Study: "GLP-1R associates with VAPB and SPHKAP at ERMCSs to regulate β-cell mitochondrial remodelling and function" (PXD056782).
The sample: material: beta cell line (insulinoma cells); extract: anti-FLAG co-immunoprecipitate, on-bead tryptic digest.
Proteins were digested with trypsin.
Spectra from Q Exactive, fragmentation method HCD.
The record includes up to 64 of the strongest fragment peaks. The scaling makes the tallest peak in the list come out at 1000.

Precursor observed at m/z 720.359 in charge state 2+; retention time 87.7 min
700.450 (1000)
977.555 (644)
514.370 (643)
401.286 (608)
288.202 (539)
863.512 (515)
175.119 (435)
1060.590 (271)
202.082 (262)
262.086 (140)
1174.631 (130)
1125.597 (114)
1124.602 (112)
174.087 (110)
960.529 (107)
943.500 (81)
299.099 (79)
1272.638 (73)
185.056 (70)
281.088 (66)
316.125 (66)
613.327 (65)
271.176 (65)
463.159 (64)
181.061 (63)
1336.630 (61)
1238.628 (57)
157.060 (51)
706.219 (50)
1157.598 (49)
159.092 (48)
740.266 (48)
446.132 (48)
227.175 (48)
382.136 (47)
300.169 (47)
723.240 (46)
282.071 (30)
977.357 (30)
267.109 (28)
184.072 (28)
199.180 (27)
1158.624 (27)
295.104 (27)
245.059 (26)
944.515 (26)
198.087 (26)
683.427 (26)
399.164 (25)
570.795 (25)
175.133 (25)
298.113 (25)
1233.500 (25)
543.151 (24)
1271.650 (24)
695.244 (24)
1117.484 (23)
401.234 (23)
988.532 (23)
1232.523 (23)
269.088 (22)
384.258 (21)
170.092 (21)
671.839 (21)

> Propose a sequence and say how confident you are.
NSNM(ox)NYWLIIR - firm, 99%

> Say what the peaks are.
ion	m/z
y5	700.450
y7	977.555
y4	514.370
y3	401.286
y2	288.202
y6	863.512
y1	175.119
y8-CH4SO	1060.590
b2	202.082
NM(ox) internal	262.086
y9-CH4SO	1174.631
a2	174.087
y7-NH3	960.529
b3-NH3	299.099
b2-NH3	185.056
b3	316.125
y2-NH3	271.176
b4	463.159
y9	1238.628
immonium W	159.092
b6	740.266
b4-NH3	446.132
LI internal	227.175
WL internal	300.169
b6-NH3	723.240
b2-H2O	184.072
LI-CO internal	199.180
y5-NH3	683.427
b4-CH4SO	399.164
b3-H2O	298.113
y3-NH3	384.258

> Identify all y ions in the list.
y1, y2, y3, y4, y5, y6, y7 and y9.